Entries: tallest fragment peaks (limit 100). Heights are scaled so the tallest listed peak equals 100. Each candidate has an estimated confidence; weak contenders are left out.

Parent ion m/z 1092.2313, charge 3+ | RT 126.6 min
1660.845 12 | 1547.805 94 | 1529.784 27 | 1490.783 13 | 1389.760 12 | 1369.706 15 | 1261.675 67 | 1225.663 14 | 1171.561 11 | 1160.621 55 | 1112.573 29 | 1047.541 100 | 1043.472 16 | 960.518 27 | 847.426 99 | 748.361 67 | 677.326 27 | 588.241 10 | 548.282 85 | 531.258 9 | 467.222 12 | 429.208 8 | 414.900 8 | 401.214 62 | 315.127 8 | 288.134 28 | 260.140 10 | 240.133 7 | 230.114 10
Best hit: TWDGQKPISVLGSTGSIGTQTLSIVAEFPER, probability 0.99
PTMs: none
Chemical formula: C145H232N38O48
Theoretical neutral mass: 3273.6881 Da
Error: -4.9 ppm
Explained intensity: 91%
Backbone bonds with an ion: 16 of 30
Precursor neutral mass: 3273.672 Da
Order not shown by the fragments: T1-W2, D3-Q5, K6-V10, G12-S13, T14-I17, T19-Q20, P29-R31
Identified fragments:
internal TQ 230.114
a2 260.140
b2 288.134
y3 401.214
internal DGQK 429.208
y4-NH3 531.258
y4 548.282
b5 588.241
y5 677.326
y6 748.361
y7 847.426
y8 960.518
y9 1047.541
b10 1112.573
y10 1160.621
b11 1225.663
y11 1261.675
b13 1369.706
y13 1490.783
y14-H2O 1529.784
y14 1547.805

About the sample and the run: The sample comes from Glycine max. The sample: material: leaf; setting: growth chamber, vermiculite; time: 28 days after planting. The digest was prepared with trypsin. Instrument of acquisition: Q Exactive HF.